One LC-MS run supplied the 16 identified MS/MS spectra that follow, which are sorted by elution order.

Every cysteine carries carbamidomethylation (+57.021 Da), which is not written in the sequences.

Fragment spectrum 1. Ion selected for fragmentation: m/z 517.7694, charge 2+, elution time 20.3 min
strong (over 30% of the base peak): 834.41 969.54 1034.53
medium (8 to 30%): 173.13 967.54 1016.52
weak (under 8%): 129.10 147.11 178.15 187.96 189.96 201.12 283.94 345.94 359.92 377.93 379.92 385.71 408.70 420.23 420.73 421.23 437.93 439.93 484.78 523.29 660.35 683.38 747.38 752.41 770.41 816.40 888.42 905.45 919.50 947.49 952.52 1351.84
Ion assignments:
  147.11 y1 +K
  523.29 y4 +TM(+15.99)K
  660.35 y5 +H
  747.38 y6 +S
  834.41 y7 +S
  947.49 y8 +I
  201.12 b2 +SI
  888.42 b8
  129.10 y1-H2O
  683.38 y6-CH4SO
  770.41 y7-CH4SO
  816.40 y7-H2O
  408.70 y7-H2O++
  173.13 a2
  1034.53 prec
Top candidate: SISSHTM(+15.99)KK (confidence 99%)
Calculated mass: 1033.5226 Da | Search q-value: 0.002 | Taxon: Homo sapiens

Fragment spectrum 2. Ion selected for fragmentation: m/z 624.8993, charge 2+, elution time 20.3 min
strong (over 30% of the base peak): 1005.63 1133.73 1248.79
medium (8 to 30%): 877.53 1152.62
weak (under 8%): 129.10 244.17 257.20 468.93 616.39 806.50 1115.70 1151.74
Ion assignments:
  244.17 y2 +KP
  806.50 b8
  877.53 b9 +A
  1005.63 b10 +K
  1133.73 b11 +K
  616.39 prec-NH3++
  1248.79 prec
  257.20 internal KK
Top candidate: KPRKPAGAAKKP (confidence 90%)
Calculated mass: 1247.7826 Da | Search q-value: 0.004 | Taxon: Homo sapiens

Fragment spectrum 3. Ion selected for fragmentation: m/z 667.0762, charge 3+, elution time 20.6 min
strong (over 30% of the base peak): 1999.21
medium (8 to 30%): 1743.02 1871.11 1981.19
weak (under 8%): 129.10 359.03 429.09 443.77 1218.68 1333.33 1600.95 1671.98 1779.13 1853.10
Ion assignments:
  1600.95 y16
  1671.98 y17 +A
  1743.02 y18 +A
  1871.11 y19 +K
  129.10 b2++ +KK
  1853.10 b19
  1999.21 prec
Top candidate: KKAAGAGKVTKSAQKAQKAK (confidence 90%)
Calculated mass: 1998.2062 Da | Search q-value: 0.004

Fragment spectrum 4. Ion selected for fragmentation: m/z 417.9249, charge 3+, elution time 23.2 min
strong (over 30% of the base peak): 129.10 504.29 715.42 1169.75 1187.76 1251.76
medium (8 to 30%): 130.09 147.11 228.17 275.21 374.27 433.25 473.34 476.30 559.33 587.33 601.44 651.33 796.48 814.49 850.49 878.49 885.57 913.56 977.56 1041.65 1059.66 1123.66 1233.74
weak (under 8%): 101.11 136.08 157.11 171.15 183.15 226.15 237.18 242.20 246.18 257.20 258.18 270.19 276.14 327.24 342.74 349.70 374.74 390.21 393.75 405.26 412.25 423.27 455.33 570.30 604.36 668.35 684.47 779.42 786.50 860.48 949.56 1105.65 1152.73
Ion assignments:
  147.11 y1 +K
  275.21 y2 +K
  374.27 y3 +V
  473.34 y4 +V
  237.18 y4++
  601.44 y5 +K
  374.74 y6++ +M(+15.99)
  270.19 b2 +RI
  433.25 b3 +Y
  504.29 b4 +A
  651.33 b5 +M(+15.99)
  779.42 b6 +K
  390.21 b6++
  878.49 b7 +V
  977.56 b8 +V
  1105.65 b9 +K
  129.10 y1-H2O
  130.09 y1-NH3
  257.20 y2-H2O
  258.18 y2-NH3
  455.33 y4-H2O
  684.47 y6-CH4SO
  342.74 y6-CH4SO++
  587.33 b5-CH4SO
  715.42 b6-CH4SO
  814.49 b7-CH4SO
  860.48 b7-H2O
  913.56 b8-CH4SO
  1041.65 b9-CH4SO
  242.20 a2
  405.26 a3
  476.30 a4
  850.49 a7
  949.56 a8
  412.25 prec-NH3+++
  1251.76 prec
  327.24 internal KVV
  101.11 Imm-K
  136.08 Imm-Y
Top candidate: RIYAM(+15.99)KVVKK (confidence 99%)
Calculated mass: 1250.7533 Da | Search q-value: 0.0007 | Taxon: Homo sapiens

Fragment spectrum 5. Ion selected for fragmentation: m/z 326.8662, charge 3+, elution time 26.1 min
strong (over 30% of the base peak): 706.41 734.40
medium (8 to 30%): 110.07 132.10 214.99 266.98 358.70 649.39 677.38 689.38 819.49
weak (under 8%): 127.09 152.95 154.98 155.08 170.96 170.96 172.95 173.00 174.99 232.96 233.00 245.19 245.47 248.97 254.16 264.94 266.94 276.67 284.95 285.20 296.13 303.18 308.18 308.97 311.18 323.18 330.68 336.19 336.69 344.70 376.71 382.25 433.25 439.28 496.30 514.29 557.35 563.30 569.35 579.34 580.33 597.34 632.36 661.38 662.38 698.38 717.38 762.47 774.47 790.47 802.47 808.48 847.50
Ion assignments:
  132.10 y1 +L
  245.19 y2 +L
  155.08 b2 +GP
  311.18 b3 +R
  439.28 b4 +K
  496.30 b5 +G
  597.34 b6 +T
  734.40 b7 +H
  847.50 b8 +L
  579.34 b6-H2O
  717.38 b7-NH3
  358.70 b7-H2O++
  127.09 a2
  569.35 a6
  706.41 a7
  819.49 a8
  296.13 internal GTH
  382.25 internal PRK
  677.38 internal PRKGTH
  110.07 Imm-H
Top candidate: GPRKGTHLL (confidence 99%)
Calculated mass: 977.5770 Da | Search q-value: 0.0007 | Taxon: Homo sapiens

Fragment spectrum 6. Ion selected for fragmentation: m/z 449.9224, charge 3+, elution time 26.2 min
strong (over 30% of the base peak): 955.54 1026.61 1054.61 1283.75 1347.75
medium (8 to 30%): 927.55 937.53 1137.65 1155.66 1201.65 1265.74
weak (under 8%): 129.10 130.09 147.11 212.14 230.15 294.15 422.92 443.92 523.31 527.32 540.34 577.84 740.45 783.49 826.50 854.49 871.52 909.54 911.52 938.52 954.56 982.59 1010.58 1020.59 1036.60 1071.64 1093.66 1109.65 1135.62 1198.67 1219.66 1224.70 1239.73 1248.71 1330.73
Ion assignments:
  147.11 y1 +K
  294.15 y2 +M(+15.99)
  540.34 b4
  740.45 b6 +IS
  854.49 b7 +N
  955.54 b8 +T
  1054.61 b9 +V
  1201.65 b10 +M(+15.99)
  129.10 y1-H2O
  130.09 y1-NH3
  230.15 y2-CH4SO
  523.31 b4-NH3
  937.53 b8-H2O
  938.52 b8-NH3
  1036.60 b9-H2O
  1137.65 b10-CH4SO
  826.50 a7
  927.55 a8
  1026.61 a9
  443.92 prec-H2O+++
  1347.75 prec
Top candidate: RIRNISNTVM(+15.99)K (confidence 99%)
Calculated mass: 1346.7453 Da | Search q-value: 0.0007 | Taxon: Homo sapiens

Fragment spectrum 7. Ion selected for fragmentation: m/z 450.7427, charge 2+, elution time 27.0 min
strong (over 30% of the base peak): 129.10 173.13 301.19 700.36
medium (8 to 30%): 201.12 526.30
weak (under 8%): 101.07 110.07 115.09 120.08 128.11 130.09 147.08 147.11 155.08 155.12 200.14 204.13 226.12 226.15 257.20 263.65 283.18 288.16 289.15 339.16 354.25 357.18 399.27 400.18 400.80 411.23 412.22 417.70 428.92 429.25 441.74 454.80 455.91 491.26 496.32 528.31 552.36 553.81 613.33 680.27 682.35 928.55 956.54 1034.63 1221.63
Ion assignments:
  147.11 y1 +K
  204.13 y2 +G
  301.19 y3 +P
  526.30 y5 +PQ
  263.65 y5++
  613.33 y6 +S
  700.36 y7 +S
  201.12 b2 +SI
  288.16 b3 +S
  129.10 y1-H2O
  130.09 y1-NH3
  283.18 y3-H2O
  411.23 y4-H2O
  412.22 y4-NH3
  682.35 y7-H2O
  357.18 b4-H2O
  173.13 a2
  441.74 prec-H2O++
  155.08 internal PG
  226.12 internal PQ
  400.18 internal SSPQ
  101.07 Imm-Q
Top candidate: SISSPQPGK (confidence 99%)
Calculated mass: 899.4712 Da | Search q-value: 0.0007 | Taxon: Homo sapiens

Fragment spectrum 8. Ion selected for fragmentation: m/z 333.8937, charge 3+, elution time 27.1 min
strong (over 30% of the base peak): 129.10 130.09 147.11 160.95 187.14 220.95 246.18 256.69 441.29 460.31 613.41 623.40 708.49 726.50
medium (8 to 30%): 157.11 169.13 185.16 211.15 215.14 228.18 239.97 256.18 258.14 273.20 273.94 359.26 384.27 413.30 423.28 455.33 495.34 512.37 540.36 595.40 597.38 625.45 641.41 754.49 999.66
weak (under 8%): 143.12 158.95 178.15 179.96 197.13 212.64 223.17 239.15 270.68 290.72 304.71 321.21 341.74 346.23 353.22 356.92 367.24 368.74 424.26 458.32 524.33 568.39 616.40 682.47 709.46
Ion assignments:
  147.11 y1 +K
  246.18 y2 +V
  359.26 y3 +I
  460.31 y4 +T
  616.40 y6 +GV
  256.18 b2 +RV
  384.27 b3 +K
  441.29 b4 +G
  540.36 b5 +V
  270.68 b5++
  641.41 b6 +T
  321.21 b6++
  754.49 b7 +I
  129.10 y1-H2O
  130.09 y1-NH3
  239.15 b2-NH3
  367.24 b3-NH3
  423.28 b4-H2O
  424.26 b4-NH3
  212.64 b4-NH3++
  623.40 b6-H2O
  368.74 b7-H2O++
  228.18 a2
  413.30 a4
  512.37 a5
  613.41 a6
  726.50 a7
  999.66 prec
  187.14 internal TI-CO
  197.13 internal TI-H2O
  215.14 internal TI
  258.14 internal GVT
Top candidate: RVKGVTIVK (confidence 99%)
Calculated mass: 998.6600 Da | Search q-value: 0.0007 | Taxon: Homo sapiens

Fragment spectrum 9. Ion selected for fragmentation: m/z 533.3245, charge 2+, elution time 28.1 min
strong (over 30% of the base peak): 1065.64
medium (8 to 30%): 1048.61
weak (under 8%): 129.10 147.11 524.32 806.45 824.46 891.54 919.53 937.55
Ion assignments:
  147.11 y1 +K
  937.55 y8
  806.45 b7
  919.53 b8 +L
  129.10 y1-H2O
  891.54 a8
  524.32 prec-H2O++
  1065.64 prec
Top candidate: KVFRTSSLK (confidence 90%)
Calculated mass: 1064.6342 Da | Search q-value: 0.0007 | Taxon: Homo sapiens

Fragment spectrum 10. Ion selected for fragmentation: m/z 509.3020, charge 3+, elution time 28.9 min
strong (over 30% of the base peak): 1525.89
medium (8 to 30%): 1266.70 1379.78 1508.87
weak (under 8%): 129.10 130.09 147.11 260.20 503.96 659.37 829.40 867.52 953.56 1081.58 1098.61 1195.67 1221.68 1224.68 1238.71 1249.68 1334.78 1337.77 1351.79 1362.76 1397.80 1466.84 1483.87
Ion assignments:
  147.11 y1 +K
  260.20 y2 +L
  659.37 y7
  867.52 b7
  1098.61 b10 +SSG
  1195.67 b11 +P
  1266.70 b12 +A
  1379.78 b13 +L
  129.10 y1-H2O
  130.09 y1-NH3
  1238.71 y12-H2O
  1351.79 y13-H2O
  1081.58 b10-NH3
  1249.68 b12-NH3
  1362.76 b13-NH3
  1525.89 prec
Top candidate: RLRRLGDSSGPALK (confidence 90%)
Calculated mass: 1524.8849 Da | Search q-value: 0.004 | Taxon: Homo sapiens

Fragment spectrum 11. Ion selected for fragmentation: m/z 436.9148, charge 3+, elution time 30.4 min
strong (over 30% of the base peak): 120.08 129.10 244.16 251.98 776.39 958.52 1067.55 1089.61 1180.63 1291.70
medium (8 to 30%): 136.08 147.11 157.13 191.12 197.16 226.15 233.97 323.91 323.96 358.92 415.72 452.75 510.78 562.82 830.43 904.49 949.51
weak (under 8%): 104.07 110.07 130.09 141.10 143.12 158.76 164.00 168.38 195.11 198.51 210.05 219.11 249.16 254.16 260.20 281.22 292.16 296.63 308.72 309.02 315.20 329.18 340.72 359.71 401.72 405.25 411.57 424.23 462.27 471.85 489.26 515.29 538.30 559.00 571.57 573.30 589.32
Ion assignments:
  147.11 y1 +K
  244.16 y2 +P
  315.20 y3 +A
  462.27 y4 +F
  776.39 y7 +GQE
  904.49 y8 +K
  452.75 y8++
  1067.55 y9 +Y
  1180.63 y10 +L
  405.25 b3 +KLY
  359.71 b6++ +KGQ
  424.23 b7++ +E
  129.10 y1-H2O
  130.09 y1-NH3
  226.15 y2-H2O
  573.30 y5-H2O
  830.43 b7-NH3
  415.72 b7-NH3++
  489.26 b8-NH3++
  120.08 Imm-F
  136.08 Imm-Y
Top candidate: KLYKGQEFAPK (confidence 99%)
Calculated mass: 1307.7238 Da | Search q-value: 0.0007 | Taxon: Homo sapiens

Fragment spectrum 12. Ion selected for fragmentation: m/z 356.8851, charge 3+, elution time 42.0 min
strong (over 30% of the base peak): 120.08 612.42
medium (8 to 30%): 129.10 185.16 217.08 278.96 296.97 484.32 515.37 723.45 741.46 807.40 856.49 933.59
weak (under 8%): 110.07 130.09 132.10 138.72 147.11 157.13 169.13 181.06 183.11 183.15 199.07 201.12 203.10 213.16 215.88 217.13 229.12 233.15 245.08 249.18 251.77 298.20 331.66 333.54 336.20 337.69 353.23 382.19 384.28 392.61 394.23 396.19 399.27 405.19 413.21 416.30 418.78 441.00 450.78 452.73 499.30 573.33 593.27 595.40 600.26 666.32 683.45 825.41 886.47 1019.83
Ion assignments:
  147.11 y1 +K
  416.30 y3 +RL
  515.37 y4 +V
  612.42 y5 +P
  741.46 y6 +E
  856.49 y7 +D
  213.16 b2 +VI
  129.10 y1-H2O
  130.09 y1-NH3
  399.27 y3-NH3
  595.40 y5-NH3
  298.20 y5-NH3++
  723.45 y6-H2O
  185.16 a2
  201.12 internal ID-CO
  217.08 internal DE-CO
  229.12 internal ID
  245.08 internal DE
  353.23 internal PVR
Top candidate: VIDEPVRLK (confidence 99%)
Calculated mass: 1067.6339 Da | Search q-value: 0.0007 | Taxon: Homo sapiens

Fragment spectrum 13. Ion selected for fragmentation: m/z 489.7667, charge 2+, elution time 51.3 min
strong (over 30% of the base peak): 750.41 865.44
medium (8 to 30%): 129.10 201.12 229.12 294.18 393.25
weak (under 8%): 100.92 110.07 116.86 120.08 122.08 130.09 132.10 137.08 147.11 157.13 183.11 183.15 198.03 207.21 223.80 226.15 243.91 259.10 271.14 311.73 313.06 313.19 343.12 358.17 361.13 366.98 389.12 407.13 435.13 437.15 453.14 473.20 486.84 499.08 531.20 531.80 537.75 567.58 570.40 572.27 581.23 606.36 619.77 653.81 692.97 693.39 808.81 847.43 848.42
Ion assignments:
  147.11 y1 +K
  294.18 y2 +F
  393.25 y3 +V
  606.36 y5 +NV
  693.39 y6 +S
  750.41 y7 +G
  865.44 y8 +D
  229.12 b2 +LD
  129.10 y1-H2O
  130.09 y1-NH3
  847.43 y8-H2O
  201.12 a2
  259.10 internal GSN
  313.19 internal NVV
  358.17 internal GSNV
  120.08 Imm-F
Top candidate: LDGSNVVFK (confidence 99%)
Calculated mass: 977.5182 Da | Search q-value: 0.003 | Taxon: Homo sapiens

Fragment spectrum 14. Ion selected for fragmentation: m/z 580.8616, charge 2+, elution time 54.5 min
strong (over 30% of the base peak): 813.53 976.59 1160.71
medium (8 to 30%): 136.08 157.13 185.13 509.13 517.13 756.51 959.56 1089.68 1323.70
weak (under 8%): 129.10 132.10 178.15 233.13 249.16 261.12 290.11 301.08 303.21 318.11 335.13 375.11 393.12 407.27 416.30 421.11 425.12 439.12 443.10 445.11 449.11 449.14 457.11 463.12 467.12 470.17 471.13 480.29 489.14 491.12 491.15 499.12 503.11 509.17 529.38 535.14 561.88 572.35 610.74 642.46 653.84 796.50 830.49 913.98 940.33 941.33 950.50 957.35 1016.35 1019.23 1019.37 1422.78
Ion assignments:
  303.21 y2 +RK
  416.30 y3 +L
  529.38 y4 +I
  642.46 y5 +L
  756.51 y6 +N
  813.53 y7 +G
  407.27 y7++
  976.59 y8 +Y
  1089.68 y9 +L
  185.13 b2 +AL
  129.10 y1-H2O
  796.50 y7-NH3
  959.56 y8-NH3
  480.29 y8-NH3++
  157.13 a2
  572.35 prec-NH3++
  1160.71 prec
  335.13 internal YGN
  136.08 Imm-Y
Top candidate: ALYGNLILRK (confidence 99%)
Calculated mass: 1159.7077 Da | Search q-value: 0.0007 | Taxon: Homo sapiens

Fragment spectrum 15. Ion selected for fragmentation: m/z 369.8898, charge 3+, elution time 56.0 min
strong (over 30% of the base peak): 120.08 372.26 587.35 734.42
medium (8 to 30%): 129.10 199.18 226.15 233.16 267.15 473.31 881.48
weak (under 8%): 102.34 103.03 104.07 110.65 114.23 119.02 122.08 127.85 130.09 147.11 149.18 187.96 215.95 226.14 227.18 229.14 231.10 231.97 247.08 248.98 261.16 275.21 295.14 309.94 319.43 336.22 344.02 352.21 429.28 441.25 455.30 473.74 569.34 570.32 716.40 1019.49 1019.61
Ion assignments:
  147.11 y1 +K
  275.21 y2 +K
  372.26 y3 +P
  473.31 y4 +T
  587.35 y5 +N
  734.42 y6 +F
  881.48 y7 +F
  441.25 y7++
  227.18 b2 +IL
  129.10 y1-H2O
  130.09 y1-NH3
  455.30 y4-H2O
  569.34 y5-H2O
  570.32 y5-NH3
  716.40 y6-H2O
  199.18 a2
  226.15 internal PK
  233.16 internal LF-CO
  261.16 internal LF
  267.15 internal FF-CO
  295.14 internal FF
  120.08 Imm-F
Top candidate: ILFFNTPKK (confidence 99%)
Calculated mass: 1106.6488 Da | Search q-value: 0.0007 | Taxon: Homo sapiens

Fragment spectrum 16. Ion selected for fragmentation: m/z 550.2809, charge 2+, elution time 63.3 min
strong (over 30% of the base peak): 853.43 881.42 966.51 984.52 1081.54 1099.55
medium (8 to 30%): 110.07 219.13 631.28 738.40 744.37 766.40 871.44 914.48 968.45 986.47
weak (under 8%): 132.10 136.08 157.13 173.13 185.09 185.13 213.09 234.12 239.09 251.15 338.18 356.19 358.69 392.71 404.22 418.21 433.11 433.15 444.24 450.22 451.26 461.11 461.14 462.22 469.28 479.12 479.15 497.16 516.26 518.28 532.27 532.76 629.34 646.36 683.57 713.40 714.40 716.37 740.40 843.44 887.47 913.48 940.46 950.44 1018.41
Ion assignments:
  132.10 y1 +L
  219.13 y2 +S
  356.19 y3 +H
  469.28 y4 +L
  740.40 y6 +RD
  887.47 y7 +F
  444.24 y7++
  984.52 y8 +P
  213.09 b2 +DP
  516.26 b4 +FR
  631.28 b5 +D
  744.37 b6 +L
  881.42 b7 +H
  968.45 b8 +S
  338.18 y3-H2O
  451.26 y4-H2O
  966.51 y8-H2O
  950.44 b8-H2O
  185.09 a2
  716.37 a6
  853.43 a7
  940.46 a8
  1099.55 prec
  251.15 internal LH
  629.34 internal PFRDL
  766.40 internal PFRDLH
  110.07 Imm-H
Top candidate: DPFRDLHSL (confidence 99%)
Calculated mass: 1098.5458 Da | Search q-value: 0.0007 | Taxon: Homo sapiens

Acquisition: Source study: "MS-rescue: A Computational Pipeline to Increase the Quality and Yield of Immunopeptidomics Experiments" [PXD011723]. The material is from Homo sapiens. No enzymatic digestion preceded the measurement of these peptides. The mass spectrometer was Orbitrap Fusion Lumos.